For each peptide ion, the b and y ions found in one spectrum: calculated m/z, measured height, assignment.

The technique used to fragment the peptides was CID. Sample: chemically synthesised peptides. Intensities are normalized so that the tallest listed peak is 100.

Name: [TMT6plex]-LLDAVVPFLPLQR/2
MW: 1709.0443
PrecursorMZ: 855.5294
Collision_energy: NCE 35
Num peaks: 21
343.254 14 b1
456.338 13 b2
513.314 19 y4
570.350 9 y10++
571.365 88 b3
626.398 8 y5
627.864 10 y11++
642.402 30 b4
741.471 62 b5
773.467 4 y6
840.539 87 b6
870.520 100 y7
937.592 1 b7
969.588 41 y8
1068.656 23 y9
1084.660 8 b8
1139.693 96 y10
1197.745 17 b9
1254.720 27 y11
1367.805 25 y12
1535.940 3 b12

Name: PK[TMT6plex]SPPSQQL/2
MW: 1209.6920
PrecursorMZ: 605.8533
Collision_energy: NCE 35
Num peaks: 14
260.160 3 y2
388.219 2 y3
412.247 1 b6++
455.318 21 b2
475.251 2 y4
476.277 21 b7++
540.306 100 b8++
542.350 40 b3
557.327 1 y8++
572.304 6 y5
669.357 39 y6
756.389 19 y7
823.488 7 b6
951.546 19 b7

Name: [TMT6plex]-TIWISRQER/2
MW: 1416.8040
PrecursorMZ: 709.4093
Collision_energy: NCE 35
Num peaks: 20
304.162 3 y2
331.218 12 b1
432.220 12 y3
444.302 18 b2
487.762 6 y7++
493.803 9 b6++
544.304 9 y8++
557.832 12 b7++
588.321 12 y4
622.353 82 b8++
630.381 61 b3
675.353 21 y5
743.465 21 b4
788.437 6 y6
830.497 6 b5
974.517 12 y7
986.598 12 b6
1087.601 9 y8
1114.657 6 b7
1243.700 100 b8

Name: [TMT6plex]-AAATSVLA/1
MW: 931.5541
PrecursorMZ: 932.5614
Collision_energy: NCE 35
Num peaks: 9
301.207 7 b1
372.244 9 b2
443.282 15 b3
490.287 1 y5
544.329 17 b4
631.361 39 b5
632.361 4 y7
730.430 81 b6
843.514 100 b7

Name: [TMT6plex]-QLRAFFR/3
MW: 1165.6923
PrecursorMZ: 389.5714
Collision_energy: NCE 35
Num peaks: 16
120.081 15 imm(F)
175.119 36 y1
235.132 6 y3++
270.650 4 y4++
314.211 81 b3++
322.187 45 y2
348.701 11 y5++
349.729 15 b4++
358.229 72 b1
405.243 15 y6++
423.263 64 b5++
469.256 76 y3
471.313 49 b2
496.798 100 b6++
540.293 96 y4
845.519 4 b5

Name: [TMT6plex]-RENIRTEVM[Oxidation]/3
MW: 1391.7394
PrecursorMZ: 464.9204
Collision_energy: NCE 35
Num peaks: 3
166.053 33 y1
564.820 100 b7++
614.354 100 b8++